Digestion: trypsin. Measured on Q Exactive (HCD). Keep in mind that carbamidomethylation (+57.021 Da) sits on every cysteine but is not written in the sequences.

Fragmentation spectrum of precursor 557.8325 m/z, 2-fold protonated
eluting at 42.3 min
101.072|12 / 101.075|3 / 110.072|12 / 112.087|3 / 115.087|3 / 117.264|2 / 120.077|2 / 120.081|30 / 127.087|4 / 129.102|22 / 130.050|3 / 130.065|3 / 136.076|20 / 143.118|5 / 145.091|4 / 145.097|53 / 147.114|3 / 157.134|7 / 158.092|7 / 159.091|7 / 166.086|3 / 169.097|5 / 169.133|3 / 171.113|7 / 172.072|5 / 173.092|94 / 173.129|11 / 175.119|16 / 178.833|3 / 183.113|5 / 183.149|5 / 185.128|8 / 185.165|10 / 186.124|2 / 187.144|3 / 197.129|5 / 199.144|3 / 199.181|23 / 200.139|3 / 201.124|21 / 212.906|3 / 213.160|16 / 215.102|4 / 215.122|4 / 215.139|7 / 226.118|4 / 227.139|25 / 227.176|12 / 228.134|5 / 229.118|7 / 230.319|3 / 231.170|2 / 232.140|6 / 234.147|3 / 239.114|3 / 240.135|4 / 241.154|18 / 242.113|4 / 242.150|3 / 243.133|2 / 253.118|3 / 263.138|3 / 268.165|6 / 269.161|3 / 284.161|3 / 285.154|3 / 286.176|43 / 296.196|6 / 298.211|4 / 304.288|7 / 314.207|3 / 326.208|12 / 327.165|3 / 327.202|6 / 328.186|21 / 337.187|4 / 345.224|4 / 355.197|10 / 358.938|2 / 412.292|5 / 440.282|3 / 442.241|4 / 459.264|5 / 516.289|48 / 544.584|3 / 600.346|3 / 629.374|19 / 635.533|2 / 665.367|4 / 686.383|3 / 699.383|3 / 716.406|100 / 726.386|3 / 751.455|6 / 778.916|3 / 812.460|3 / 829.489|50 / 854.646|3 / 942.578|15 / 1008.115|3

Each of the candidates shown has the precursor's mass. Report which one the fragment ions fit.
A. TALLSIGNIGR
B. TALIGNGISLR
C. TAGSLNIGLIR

Option: A; peptide: TALLSIGNIGR. How many b and y ions does each candidate match? 11 for A, 6 for B and 3 for C.

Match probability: 99%
Assignments: 112.09 = immonium R-NH3, 143.12 = internal IG-CO, 145.10 = a2, 157.13 = internal AL-CO, 158.09 = y1-NH3, 171.11 = internal IG, 172.07 = internal GN, 173.09 = b2, 173.13 = internal LS-CO, 175.12 = y1, 183.11 = internal LS-H2O, 185.13 = internal AL, 199.18 = internal LL-CO, 200.14 = internal NI-CO, 201.12 = internal LS, 227.18 = internal LL, 228.13 = internal NI, 232.14 = y2, 268.17 = b3-H2O, 285.15 = internal IGN, 286.18 = b3, 296.20 = internal LLS-H2O, 298.21 = internal ALL, 314.21 = internal LLS, 345.22 = y3, 442.24 = y4-NH3, 459.26 = y4, 516.29 = y5, 629.37 = y6, 699.38 = y7-NH3, 716.41 = y7, 812.46 = y8-NH3, 829.49 = y8, 942.58 = y9